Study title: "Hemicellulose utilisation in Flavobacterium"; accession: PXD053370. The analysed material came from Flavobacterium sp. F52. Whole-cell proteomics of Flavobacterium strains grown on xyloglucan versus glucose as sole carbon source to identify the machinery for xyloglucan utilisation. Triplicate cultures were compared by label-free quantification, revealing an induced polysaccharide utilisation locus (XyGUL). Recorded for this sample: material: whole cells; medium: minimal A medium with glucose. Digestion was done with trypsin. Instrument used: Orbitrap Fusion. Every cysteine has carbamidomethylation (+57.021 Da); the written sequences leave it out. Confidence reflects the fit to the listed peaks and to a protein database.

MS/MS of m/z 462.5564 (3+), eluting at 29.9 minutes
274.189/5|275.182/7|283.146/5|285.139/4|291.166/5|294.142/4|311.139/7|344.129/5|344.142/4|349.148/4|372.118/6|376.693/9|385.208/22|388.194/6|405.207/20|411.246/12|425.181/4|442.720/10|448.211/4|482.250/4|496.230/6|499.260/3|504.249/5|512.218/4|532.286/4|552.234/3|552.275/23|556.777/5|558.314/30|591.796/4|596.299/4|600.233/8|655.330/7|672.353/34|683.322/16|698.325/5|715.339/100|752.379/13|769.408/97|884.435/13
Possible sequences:
1. WSDLDPNFHVR [confident]
Modified residues: none
Theoretical neutral mass: 1384.6524 Da
Precursor mass error: -3.6 ppm
Observed mass: 1384.647 Da
Peaks accounted for:
274.189/5 [y2+]|275.182/7 [n/a]|283.146/5 [n/a]|285.139/4 [n/a]|291.166/5 [n/a]|294.142/4 [n/a]|311.139/7 [n/a]|344.129/5 [n/a]|344.142/4 [internal DLD]|349.148/4 [n/a]|372.118/6 [n/a]|376.693/9 [y6-NH3++]|385.208/22 [y6++]|388.194/6 [n/a]|405.207/20 [n/a]|411.246/12 [y3+]|425.181/4 [n/a]|442.720/10 [y7++]|448.211/4 [n/a]|482.250/4 [n/a]|496.230/6 [internal PNFH]|499.260/3 [y8++]|504.249/5 [n/a]|512.218/4 [n/a]|532.286/4 [n/a]|552.234/3 [n/a]|552.275/23 [n/a]|556.777/5 [y9++]|558.314/30 [y4+]|591.796/4 [n/a]|596.299/4 [n/a]|600.233/8 [n/a]|655.330/7 [y5-NH3+]|672.353/34 [y5+]|683.322/16 [n/a]|698.325/5 [n/a]|715.339/100 [n/a]|752.379/13 [y6-NH3+]|769.408/97 [y6+]|884.435/13 [y7+]